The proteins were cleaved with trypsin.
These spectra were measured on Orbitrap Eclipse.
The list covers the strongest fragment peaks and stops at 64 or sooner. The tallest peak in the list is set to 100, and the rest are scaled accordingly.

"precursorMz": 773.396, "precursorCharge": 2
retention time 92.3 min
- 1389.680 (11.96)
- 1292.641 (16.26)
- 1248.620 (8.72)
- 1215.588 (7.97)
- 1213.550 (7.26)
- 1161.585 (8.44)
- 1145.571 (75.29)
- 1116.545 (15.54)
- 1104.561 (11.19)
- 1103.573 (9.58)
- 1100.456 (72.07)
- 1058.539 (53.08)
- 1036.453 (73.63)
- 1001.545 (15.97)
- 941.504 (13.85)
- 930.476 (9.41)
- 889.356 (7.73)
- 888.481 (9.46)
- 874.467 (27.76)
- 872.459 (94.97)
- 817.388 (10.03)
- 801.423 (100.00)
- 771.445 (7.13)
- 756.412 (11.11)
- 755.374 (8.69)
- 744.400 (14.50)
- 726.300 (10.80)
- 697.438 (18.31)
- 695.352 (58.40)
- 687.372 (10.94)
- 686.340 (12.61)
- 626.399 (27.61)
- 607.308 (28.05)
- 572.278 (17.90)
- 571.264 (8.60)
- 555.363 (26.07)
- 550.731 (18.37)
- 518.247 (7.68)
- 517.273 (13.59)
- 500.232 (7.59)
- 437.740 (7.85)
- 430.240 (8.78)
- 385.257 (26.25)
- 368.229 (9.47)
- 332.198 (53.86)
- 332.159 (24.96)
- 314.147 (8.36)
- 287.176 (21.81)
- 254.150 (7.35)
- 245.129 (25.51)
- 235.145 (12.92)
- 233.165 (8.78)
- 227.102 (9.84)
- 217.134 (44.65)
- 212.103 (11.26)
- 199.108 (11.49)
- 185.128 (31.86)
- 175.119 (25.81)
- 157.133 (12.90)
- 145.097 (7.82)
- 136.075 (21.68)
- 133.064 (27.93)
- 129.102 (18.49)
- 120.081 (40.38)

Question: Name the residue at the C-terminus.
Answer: Arginine, symbol R.

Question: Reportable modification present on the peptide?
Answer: No, there is none to report.

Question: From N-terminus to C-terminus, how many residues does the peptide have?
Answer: 16 residues.

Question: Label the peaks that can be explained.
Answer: 175.119 y1 +R | 430.240 y4 +GPT | 517.273 y5 +S | 687.372 y7 +GI | 744.400 y8 +G | 801.423 y9 +G | 872.459 y10 +A | 1058.539 y11 +W | 1145.571 y12 +S | 1292.641 y13 +F | 1389.680 y14 +P | 695.352 y14 2+ | 254.150 b3 +GVP | 1116.545 b12 | 686.340 y14-H2O 2+ | 129.102 a2 | 314.147 int. PFS-H2O | 332.159 int. PFS | 120.081 imm. F

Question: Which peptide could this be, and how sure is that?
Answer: GVPFSWAGGGISGPTR [confident, 99%]
Another precursor seems to contribute: ASLNDQDLDVSGYDEAAGIPLR/3 at m/z 773.71, with 385.257 y3 | 555.363 y5 | 626.399 y6 | 697.438 y7 | 941.504 y9 | 1161.585 y11 | 1248.620 y12